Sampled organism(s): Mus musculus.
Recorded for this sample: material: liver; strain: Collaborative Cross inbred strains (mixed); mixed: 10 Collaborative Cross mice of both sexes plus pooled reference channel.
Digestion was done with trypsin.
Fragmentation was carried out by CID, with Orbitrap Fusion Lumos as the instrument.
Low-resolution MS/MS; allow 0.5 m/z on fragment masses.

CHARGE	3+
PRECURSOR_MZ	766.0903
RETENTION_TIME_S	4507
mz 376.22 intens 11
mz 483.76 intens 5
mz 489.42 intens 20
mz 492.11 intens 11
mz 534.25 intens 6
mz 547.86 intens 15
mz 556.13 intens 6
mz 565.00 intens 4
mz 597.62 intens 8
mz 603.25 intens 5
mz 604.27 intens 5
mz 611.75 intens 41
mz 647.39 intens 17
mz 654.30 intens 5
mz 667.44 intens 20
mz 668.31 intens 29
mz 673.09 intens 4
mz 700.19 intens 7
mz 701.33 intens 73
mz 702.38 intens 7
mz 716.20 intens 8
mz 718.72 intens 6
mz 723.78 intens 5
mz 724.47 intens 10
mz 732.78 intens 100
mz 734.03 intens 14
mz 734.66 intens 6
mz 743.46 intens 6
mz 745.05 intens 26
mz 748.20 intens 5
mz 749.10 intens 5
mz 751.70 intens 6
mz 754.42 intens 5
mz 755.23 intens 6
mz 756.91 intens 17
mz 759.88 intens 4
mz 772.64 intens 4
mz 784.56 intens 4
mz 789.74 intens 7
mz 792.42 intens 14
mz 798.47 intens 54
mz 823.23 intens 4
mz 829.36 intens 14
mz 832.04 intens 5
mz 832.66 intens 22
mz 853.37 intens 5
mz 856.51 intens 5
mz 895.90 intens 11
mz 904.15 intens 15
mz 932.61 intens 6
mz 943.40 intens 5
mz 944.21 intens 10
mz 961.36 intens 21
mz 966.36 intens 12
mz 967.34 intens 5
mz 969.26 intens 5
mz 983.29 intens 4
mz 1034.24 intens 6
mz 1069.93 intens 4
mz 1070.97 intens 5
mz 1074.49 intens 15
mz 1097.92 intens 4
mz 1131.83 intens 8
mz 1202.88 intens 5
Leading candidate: [TMT6plex]-LMNQIHQQLEMPDLK[TMT6plex]
Confidence in the match: confident, 99%
Also possible: none
Modified residues: a TMT 6/10/11-plex tag on the N-terminus and a TMT 6/10/11-plex tag on K15 | Precursor error: +0.3 ppm | Explained intensity: 55% | Protein match: ATP-dependent RNA helicase DHX58 (Dhx58, Q99J87) | Protein's organism: Mus musculus | Order taken from the database: L1-Q4
What each peak is: [(376.22, "y1"), (489.42, "y2"), (547.86, "b7(2+)"), (604.27, "y3"), (611.75, "b8(2+)"), (668.31, "b9(2+)"), (701.33, "y4"), (702.38, "y4 M+1"), (716.20, "b4"), (732.78, "b10(2+)"), (798.47, "b11(2+)"), (829.36, "b5"), (895.90, "b13-NH3(2+) or b13-H2O(2+)"), (943.40, "y6-H2O"), (961.36, "y6"), (966.36, "b6"), (967.34, "b6 M+1"), (1074.49, "y7")]